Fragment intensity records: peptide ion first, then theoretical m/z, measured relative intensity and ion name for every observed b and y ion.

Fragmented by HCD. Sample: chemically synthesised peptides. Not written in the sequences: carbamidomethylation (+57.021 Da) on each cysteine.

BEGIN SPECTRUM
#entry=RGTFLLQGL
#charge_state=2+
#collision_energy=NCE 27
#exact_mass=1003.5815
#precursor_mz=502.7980
m/z 132.102 intensiteit 250 y_1
m/z 189.123 intensiteit 529 y_2
m/z 288.169 intensiteit 40 b_5^2
m/z 317.182 intensiteit 130 y_3
m/z 344.711 intensiteit 120 b_6^2
m/z 408.740 intensiteit 20 b_7^2
m/z 430.266 intensiteit 20 y_4
m/z 437.251 intensiteit 90 b_8^2
m/z 462.246 intensiteit 160 b_4
m/z 575.330 intensiteit 999 b_5
m/z 688.414 intensiteit 959 b_6
m/z 816.473 intensiteit 859 b_7
m/z 873.494 intensiteit 270 b_8
END SPECTRUM

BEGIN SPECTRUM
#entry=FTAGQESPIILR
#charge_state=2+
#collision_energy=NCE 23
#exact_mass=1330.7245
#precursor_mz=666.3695
m/z 175.119 intensiteit 210 y_1
m/z 249.123 intensiteit 380 b_2
m/z 288.203 intensiteit 210 y_2
m/z 320.160 intensiteit 70 b_3
m/z 377.182 intensiteit 120 b_4
m/z 401.287 intensiteit 150 y_3
m/z 478.282 intensiteit 90 y_8^2
m/z 505.241 intensiteit 310 b_5
m/z 542.311 intensiteit 519 y_10^2
m/z 592.835 intensiteit 230 y_11^2
m/z 611.424 intensiteit 529 y_5
m/z 634.283 intensiteit 380 b_6
m/z 698.456 intensiteit 829 y_6
m/z 721.315 intensiteit 90 b_7
m/z 827.499 intensiteit 999 y_7
m/z 955.557 intensiteit 300 y_8
m/z 1012.579 intensiteit 729 y_9
m/z 1044.536 intensiteit 80 b_10
m/z 1083.616 intensiteit 759 y_10
END SPECTRUM

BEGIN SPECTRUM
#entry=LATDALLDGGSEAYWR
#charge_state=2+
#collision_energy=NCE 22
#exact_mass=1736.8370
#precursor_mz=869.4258
m/z 175.119 intensiteit 190 y_1
m/z 185.128 intensiteit 140 b_2
m/z 286.176 intensiteit 70 b_3
m/z 361.198 intensiteit 410 y_2
m/z 401.203 intensiteit 250 b_4
m/z 472.240 intensiteit 500 b_5
m/z 524.262 intensiteit 300 y_3
m/z 585.324 intensiteit 779 b_6
m/z 595.299 intensiteit 190 y_4
m/z 633.809 intensiteit 10 y_11^2
m/z 669.328 intensiteit 20 y_12^2
m/z 698.408 intensiteit 410 b_7
m/z 724.341 intensiteit 120 y_5
m/z 726.841 intensiteit 10 y_13^2
m/z 777.365 intensiteit 150 y_14^2
m/z 811.373 intensiteit 170 y_6
m/z 812.884 intensiteit 30 y_15^2
m/z 813.435 intensiteit 300 b_8
m/z 868.395 intensiteit 240 y_7
m/z 925.416 intensiteit 679 y_8
m/z 1014.510 intensiteit 40 b_11
m/z 1040.443 intensiteit 999 y_9
m/z 1143.553 intensiteit 40 b_12
m/z 1153.527 intensiteit 749 y_10
m/z 1214.590 intensiteit 70 b_13
m/z 1266.611 intensiteit 250 y_11
m/z 1337.648 intensiteit 80 y_12
m/z 1377.653 intensiteit 50 b_14
m/z 1452.675 intensiteit 50 y_13
m/z 1553.723 intensiteit 30 y_14
m/z 1563.733 intensiteit 20 b_15
END SPECTRUM

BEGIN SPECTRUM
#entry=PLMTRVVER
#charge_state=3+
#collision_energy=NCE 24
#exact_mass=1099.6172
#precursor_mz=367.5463
m/z 175.119 intensiteit 40 y_1
m/z 211.144 intensiteit 40 b_2
m/z 380.227 intensiteit 50 y_6^2
m/z 445.747 intensiteit 729 y_7^2
m/z 502.298 intensiteit 999 y_4
END SPECTRUM

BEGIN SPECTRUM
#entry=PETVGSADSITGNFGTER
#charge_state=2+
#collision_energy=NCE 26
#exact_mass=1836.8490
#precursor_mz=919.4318
m/z 175.119 intensiteit 110 y_1
m/z 227.103 intensiteit 400 b_2
m/z 304.162 intensiteit 50 y_2
m/z 328.150 intensiteit 619 b_3
m/z 405.209 intensiteit 50 y_3
m/z 427.219 intensiteit 390 b_4
m/z 462.231 intensiteit 240 y_4
m/z 484.240 intensiteit 80 b_5
m/z 571.272 intensiteit 140 b_6
m/z 609.299 intensiteit 190 y_5
m/z 642.309 intensiteit 150 b_7
m/z 706.326 intensiteit 70 y_14^2
m/z 723.342 intensiteit 120 y_6
m/z 755.860 intensiteit 80 y_15^2
m/z 757.336 intensiteit 450 b_8
m/z 780.363 intensiteit 509 y_7
m/z 806.384 intensiteit 360 y_16^2
m/z 844.368 intensiteit 90 b_9
m/z 870.905 intensiteit 50 y_17^2
m/z 881.411 intensiteit 999 y_8
m/z 957.452 intensiteit 170 b_10
m/z 994.495 intensiteit 290 y_9
m/z 1058.500 intensiteit 130 b_11
m/z 1081.527 intensiteit 599 y_10
m/z 1115.521 intensiteit 20 b_12
m/z 1196.554 intensiteit 599 y_11
m/z 1229.564 intensiteit 50 b_13
m/z 1267.591 intensiteit 400 y_12
m/z 1354.623 intensiteit 300 y_13
m/z 1376.633 intensiteit 50 b_14
m/z 1411.645 intensiteit 889 y_14
m/z 1510.713 intensiteit 150 y_15
m/z 1611.761 intensiteit 130 y_16
m/z 1663.745 intensiteit 20 b_17
END SPECTRUM

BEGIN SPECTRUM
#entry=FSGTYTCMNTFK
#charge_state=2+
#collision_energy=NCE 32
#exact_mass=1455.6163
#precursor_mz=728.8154
m/z 147.113 intensiteit 210 y_1
m/z 235.108 intensiteit 500 b_2
m/z 292.129 intensiteit 70 b_3
m/z 294.181 intensiteit 200 y_2
m/z 393.177 intensiteit 110 b_4
m/z 395.229 intensiteit 210 y_3
m/z 400.675 intensiteit 20 y_6^2
m/z 451.199 intensiteit 20 y_7^2
m/z 509.272 intensiteit 290 y_4
m/z 532.731 intensiteit 60 y_8^2
m/z 556.240 intensiteit 10 b_5
m/z 640.312 intensiteit 290 y_5
m/z 657.288 intensiteit 20 b_6
m/z 800.343 intensiteit 569 y_6
m/z 901.391 intensiteit 999 y_7
m/z 1064.454 intensiteit 649 y_8
m/z 1165.502 intensiteit 150 y_9
m/z 1222.523 intensiteit 470 y_10
m/z 1309.555 intensiteit 220 y_11
END SPECTRUM

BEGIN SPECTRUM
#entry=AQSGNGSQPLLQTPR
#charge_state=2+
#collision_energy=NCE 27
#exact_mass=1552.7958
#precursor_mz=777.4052
m/z 175.119 intensiteit 10 y_1
m/z 200.103 intensiteit 190 b_2
m/z 272.172 intensiteit 190 y_2
m/z 287.135 intensiteit 50 b_3
m/z 344.156 intensiteit 10 b_4
m/z 373.219 intensiteit 290 y_3
m/z 458.199 intensiteit 40 b_5
m/z 501.278 intensiteit 210 y_4
m/z 515.221 intensiteit 30 b_6
m/z 602.253 intensiteit 40 b_7
m/z 614.362 intensiteit 180 y_5
m/z 634.341 intensiteit 20 y_12^2
m/z 677.857 intensiteit 100 y_13^2
m/z 727.446 intensiteit 30 y_6
m/z 730.311 intensiteit 90 b_8
m/z 741.887 intensiteit 20 y_14^2
m/z 824.499 intensiteit 999 y_7
m/z 940.448 intensiteit 30 b_10
m/z 952.557 intensiteit 170 y_8
m/z 1039.589 intensiteit 110 y_9
m/z 1053.532 intensiteit 30 b_11
m/z 1096.611 intensiteit 180 y_10
m/z 1181.591 intensiteit 30 b_12
m/z 1210.654 intensiteit 60 y_11
m/z 1267.675 intensiteit 80 y_12
m/z 1282.639 intensiteit 20 b_13
m/z 1354.707 intensiteit 190 y_13
END SPECTRUM

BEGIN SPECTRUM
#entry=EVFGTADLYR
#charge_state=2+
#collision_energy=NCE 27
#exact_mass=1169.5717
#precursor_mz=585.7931
m/z 175.119 intensiteit 100 y_1
m/z 229.118 intensiteit 579 b_2
m/z 338.182 intensiteit 140 y_2
m/z 369.693 intensiteit 60 y_6^2
m/z 376.187 intensiteit 40 b_3
m/z 398.203 intensiteit 10 y_7^2
m/z 433.208 intensiteit 20 b_4
m/z 451.266 intensiteit 240 y_3
m/z 471.738 intensiteit 270 y_8^2
m/z 566.293 intensiteit 350 y_4
m/z 637.330 intensiteit 519 y_5
m/z 738.378 intensiteit 310 y_6
m/z 795.400 intensiteit 889 y_7
m/z 942.468 intensiteit 999 y_8
END SPECTRUM